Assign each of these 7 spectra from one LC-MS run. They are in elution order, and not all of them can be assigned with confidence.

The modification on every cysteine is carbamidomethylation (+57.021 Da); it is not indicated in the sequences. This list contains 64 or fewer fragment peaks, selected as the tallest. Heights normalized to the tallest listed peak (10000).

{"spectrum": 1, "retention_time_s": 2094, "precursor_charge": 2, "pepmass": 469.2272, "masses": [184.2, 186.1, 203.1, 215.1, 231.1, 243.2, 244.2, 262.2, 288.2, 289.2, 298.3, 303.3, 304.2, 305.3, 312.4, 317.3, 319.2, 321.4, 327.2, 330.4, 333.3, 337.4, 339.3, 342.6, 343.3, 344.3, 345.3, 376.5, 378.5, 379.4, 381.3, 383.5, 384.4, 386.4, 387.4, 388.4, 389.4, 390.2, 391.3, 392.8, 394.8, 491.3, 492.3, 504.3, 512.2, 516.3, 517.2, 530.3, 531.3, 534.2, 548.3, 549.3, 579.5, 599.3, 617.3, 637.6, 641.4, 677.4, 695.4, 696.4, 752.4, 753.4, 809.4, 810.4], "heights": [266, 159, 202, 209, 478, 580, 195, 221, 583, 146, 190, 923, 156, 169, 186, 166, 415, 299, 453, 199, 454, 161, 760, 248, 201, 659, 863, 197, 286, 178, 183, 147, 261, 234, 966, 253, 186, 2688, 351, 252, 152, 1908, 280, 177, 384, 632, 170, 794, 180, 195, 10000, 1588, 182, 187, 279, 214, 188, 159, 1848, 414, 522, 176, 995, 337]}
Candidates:
1) GAGGFGSTGRA (98%)
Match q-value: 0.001
Measured neutral mass: 936.440 Da
Interpreted peaks:
* 215.1 = a(4)
* 243.2 = b(4)
* 303.3 = y(3)
* 387.4 = y(4)-NH3
* 388.4 = y(4)-NH3 M+1
* 390.2 = b(5)
* 391.3 = b(5) M+1
* 491.3 = y(5)
* 492.3 = y(5) M+1
* 516.3 = b(7)-H2O
* 517.2 = b(7)-H2O M+1
* 530.3 = y(6)-H2O
* 548.3 = y(6)
* 549.3 = y(6) M+1
* 617.3 = b(8)-H2O
* 695.4 = y(7)
* 696.4 = y(7) M+1
* 752.4 = y(8)
* 753.4 = y(8) M+1
* 809.4 = y(9)
* 810.4 = y(9) M+1

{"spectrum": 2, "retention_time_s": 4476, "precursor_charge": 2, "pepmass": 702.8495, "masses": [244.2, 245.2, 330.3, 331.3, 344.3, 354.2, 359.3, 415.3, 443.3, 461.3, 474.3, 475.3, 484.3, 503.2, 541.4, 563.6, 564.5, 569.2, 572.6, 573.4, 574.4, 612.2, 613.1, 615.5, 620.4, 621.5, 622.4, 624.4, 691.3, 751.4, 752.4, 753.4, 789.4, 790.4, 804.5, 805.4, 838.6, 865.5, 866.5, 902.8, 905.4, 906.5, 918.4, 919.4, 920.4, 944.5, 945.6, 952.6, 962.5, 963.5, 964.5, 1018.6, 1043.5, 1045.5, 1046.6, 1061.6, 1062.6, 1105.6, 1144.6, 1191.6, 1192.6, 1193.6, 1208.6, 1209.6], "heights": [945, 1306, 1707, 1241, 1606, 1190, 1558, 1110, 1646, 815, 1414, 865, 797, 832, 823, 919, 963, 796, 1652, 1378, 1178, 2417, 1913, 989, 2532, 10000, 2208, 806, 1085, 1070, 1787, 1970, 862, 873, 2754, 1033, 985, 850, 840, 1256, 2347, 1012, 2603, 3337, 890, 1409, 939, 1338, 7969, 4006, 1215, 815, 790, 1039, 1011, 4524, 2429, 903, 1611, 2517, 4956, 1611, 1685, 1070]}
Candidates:
1) VPM(ox)VGTLACESPK (98%)
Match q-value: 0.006
Measured neutral mass: 1403.684 Da
Interpreted peaks:
* 244.2 = y(2)
* 344.3 = b(3)
* 415.3 = a(4)
* 443.3 = b(4)
* 620.4 = y(5)
* 691.3 = y(6)
* 804.5 = y(7)
* 805.4 = y(7) M+1
* 905.4 = y(8)
* 906.5 = y(8) M+1
* 944.5 = y(9)-H2O
* 962.5 = y(9)
* 963.5 = y(9) M+1
* 1043.5 = y(10)-H2O
* 1061.6 = y(10)
* 1062.6 = y(10) M+1
* 1208.6 = y(11)
* 1209.6 = y(11) M+1

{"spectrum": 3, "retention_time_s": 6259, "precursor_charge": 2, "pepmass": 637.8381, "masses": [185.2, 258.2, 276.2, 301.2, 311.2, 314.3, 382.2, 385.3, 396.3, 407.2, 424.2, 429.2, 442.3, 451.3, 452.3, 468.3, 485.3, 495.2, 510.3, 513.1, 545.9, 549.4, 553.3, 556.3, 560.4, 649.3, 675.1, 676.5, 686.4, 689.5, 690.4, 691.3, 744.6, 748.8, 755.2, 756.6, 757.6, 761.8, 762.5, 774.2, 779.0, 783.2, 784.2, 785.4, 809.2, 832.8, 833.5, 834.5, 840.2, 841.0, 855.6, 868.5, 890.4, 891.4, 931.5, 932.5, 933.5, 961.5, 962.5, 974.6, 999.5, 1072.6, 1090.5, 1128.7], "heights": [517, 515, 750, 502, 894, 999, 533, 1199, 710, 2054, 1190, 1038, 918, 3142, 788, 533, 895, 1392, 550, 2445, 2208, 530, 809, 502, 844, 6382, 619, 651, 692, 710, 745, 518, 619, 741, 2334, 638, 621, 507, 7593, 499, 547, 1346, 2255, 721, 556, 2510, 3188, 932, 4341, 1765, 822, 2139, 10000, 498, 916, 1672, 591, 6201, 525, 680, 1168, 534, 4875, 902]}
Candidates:
1) ALEAGAIEIMEK (90%)
Measured neutral mass: 1273.662 Da
Interpreted peaks:
* 185.2 = b(2)
* 258.2 = y(2)-H2O
* 276.2 = y(2)
* 314.3 = b(3)
* 385.3 = b(4)
* 407.2 = y(3)
* 424.2 = b(5)-H2O
* 442.3 = b(5)
* 485.3 = a(6)
* 495.2 = b(6)-H2O
* 513.1 = b(6)
* 545.9 = y(10)(2+)
* 649.3 = y(5)
* 755.2 = b(8)
* 762.5 = y(6)
* 833.5 = y(7)
* 834.5 = y(7) M+1
* 868.5 = b(9)
* 890.4 = y(8)
* 891.4 = y(8) M+1
* 961.5 = y(9)
* 962.5 = y(9) M+1
* 999.5 = b(10)
* 1072.6 = y(10)-H2O
* 1090.5 = y(10)
* 1128.7 = b(11)

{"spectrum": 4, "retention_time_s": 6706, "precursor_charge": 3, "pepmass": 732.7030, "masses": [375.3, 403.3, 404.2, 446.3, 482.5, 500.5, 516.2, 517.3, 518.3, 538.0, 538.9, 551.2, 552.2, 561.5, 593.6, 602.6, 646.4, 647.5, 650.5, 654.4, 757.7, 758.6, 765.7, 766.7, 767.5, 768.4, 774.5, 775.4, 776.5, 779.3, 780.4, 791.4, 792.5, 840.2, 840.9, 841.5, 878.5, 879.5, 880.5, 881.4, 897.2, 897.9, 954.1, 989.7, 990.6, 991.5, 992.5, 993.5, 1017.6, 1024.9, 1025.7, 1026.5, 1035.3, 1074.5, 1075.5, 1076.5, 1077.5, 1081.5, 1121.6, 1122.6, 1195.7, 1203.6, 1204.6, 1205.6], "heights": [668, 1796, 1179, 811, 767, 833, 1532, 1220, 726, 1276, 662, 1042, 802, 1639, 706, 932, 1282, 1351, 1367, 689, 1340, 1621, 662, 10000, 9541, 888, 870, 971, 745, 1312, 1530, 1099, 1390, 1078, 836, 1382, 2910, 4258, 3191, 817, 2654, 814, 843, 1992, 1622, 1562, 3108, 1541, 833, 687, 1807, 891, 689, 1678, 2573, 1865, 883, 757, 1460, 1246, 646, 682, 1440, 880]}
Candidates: unidentified
Measured neutral mass: 2195.087 Da

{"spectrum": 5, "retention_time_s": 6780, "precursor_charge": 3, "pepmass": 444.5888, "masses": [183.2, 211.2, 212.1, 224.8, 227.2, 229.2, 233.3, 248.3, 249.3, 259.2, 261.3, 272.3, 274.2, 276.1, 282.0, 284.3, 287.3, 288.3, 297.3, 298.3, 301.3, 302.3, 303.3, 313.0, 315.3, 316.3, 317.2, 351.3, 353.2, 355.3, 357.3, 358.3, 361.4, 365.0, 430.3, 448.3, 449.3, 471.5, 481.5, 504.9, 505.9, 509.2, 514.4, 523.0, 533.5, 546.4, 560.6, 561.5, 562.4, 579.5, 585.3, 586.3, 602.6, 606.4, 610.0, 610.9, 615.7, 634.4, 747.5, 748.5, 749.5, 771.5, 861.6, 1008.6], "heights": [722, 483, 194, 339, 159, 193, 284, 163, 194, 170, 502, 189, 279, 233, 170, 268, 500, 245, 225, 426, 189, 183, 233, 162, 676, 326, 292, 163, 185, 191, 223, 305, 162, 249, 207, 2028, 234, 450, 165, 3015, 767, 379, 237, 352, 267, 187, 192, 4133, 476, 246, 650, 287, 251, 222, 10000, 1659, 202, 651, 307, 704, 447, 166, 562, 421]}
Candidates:
1) IPLFLYHPGFK (98%)
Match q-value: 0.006
Measured neutral mass: 1330.745 Da
Interpreted peaks:
* 183.2 = a(2)
* 211.2 = b(2)
* 430.3 = y(4)-H2O
* 448.3 = y(4)
* 449.3 = y(4) M+1
* 471.5 = b(4)
* 504.9 = y(8)(2+)
* 561.5 = y(9)(2+)
* 610.0 = y(10)(2+)
* 747.5 = b(6)
* 748.5 = y(6)
* 749.5 = y(6) M+1
* 861.6 = y(7)
* 1008.6 = y(8)

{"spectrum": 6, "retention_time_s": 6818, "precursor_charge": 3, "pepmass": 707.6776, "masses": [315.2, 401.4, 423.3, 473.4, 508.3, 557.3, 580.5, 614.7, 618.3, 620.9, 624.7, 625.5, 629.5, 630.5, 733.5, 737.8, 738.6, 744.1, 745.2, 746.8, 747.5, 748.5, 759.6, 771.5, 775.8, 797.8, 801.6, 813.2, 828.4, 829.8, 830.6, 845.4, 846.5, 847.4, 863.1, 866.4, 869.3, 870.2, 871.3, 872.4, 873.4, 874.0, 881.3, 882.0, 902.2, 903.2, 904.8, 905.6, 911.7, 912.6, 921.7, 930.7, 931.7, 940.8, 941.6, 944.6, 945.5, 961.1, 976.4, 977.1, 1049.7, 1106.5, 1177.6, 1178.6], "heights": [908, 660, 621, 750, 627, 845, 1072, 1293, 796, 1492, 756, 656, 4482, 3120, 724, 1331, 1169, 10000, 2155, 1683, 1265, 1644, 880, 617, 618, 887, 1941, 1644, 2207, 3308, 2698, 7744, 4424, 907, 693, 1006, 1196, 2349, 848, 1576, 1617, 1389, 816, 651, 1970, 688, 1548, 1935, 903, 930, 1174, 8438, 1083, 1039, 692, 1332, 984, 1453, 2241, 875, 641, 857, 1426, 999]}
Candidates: no confident match
Measured neutral mass: 2120.011 Da

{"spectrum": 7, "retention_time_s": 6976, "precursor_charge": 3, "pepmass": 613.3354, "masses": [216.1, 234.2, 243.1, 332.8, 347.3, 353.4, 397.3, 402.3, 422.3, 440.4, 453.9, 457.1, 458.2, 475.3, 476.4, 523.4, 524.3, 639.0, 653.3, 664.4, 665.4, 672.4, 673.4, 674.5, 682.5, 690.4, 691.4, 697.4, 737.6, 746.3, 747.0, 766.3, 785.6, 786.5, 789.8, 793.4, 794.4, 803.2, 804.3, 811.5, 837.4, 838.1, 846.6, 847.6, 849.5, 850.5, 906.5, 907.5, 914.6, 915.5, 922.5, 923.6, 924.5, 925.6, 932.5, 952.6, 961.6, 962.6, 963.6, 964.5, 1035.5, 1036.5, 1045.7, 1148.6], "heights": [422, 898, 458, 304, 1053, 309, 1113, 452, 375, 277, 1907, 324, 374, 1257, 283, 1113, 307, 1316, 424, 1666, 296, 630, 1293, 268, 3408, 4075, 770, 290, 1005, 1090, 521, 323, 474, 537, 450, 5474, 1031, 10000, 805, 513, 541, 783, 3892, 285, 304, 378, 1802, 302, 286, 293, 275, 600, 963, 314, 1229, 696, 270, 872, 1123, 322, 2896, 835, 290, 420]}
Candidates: unidentified
Measured neutral mass: 1836.984 Da

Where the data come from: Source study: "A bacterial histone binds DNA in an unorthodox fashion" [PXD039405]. Experimental condition: organism: Bdellovibrio bacteriovorus; material: cells; extract: sucrose gradient top fraction (soluble cytosolic proteins); method: LTQ Orbitrap Velos, CID, 120 min stepped gradient. Proteins were cut into peptides with trypsin. Fragmentation by CID. Fragment m/z values are accurate only to about 0.5.